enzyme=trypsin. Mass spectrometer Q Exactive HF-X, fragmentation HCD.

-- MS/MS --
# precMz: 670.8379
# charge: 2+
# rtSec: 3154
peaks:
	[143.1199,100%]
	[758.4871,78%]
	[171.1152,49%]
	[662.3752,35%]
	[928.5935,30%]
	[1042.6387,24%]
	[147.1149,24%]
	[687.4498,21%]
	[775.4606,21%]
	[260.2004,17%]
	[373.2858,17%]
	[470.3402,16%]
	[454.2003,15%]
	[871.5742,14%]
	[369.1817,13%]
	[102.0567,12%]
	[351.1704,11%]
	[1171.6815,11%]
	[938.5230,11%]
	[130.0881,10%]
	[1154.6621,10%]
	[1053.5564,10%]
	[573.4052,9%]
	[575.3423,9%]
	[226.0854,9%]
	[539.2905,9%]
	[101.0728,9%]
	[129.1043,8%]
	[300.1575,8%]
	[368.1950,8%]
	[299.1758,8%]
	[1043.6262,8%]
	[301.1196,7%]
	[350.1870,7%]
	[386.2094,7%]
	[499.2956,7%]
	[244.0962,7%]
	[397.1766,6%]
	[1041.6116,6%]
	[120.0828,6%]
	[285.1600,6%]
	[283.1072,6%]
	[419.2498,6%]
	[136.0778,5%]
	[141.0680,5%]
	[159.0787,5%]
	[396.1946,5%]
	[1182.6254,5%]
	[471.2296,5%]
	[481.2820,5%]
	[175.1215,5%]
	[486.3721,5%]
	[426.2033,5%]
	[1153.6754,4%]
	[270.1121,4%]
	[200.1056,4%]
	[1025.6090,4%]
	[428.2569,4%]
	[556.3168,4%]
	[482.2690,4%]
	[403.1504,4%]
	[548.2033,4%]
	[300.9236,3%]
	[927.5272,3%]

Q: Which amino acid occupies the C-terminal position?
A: R = arginine.

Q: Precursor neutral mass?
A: 1339.661 Da, which is the difference m/z − 1.00728 multiplied by 2.

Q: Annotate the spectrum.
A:
ion	m/z
y1+ +R	175.1215
y3+ +LM	419.2498
y5+ +GV	575.3423
y6+ +S	662.3752
y7+ +I	775.4606
y8+ +Y	938.5230
y9+ +D	1053.5564
b2+ +GT	159.0787
b4+ +ED	403.1504
b2-H2O+	141.0680
b3-H2O+	270.1121
b5-H2O+	548.2033
imm E	102.0567
imm Y	136.0778

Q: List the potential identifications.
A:
1) GTEDYISGVLMR, 0.99
Likely interfering peptide: GIENGIANSILIK, 2+, precursor 671.40. Ions: y1+ 147.1149, b2+ 171.1152, y2+ 260.2004, b3+ 300.1575, y3+ 373.2858, b5+ 471.2296, y4+ 486.3721, y5+ 573.4052, y6+ 687.4498, y7+ 758.4871, y8+ 871.5742, y9+ 928.5935, y10+ 1042.6387, y11+ 1171.6815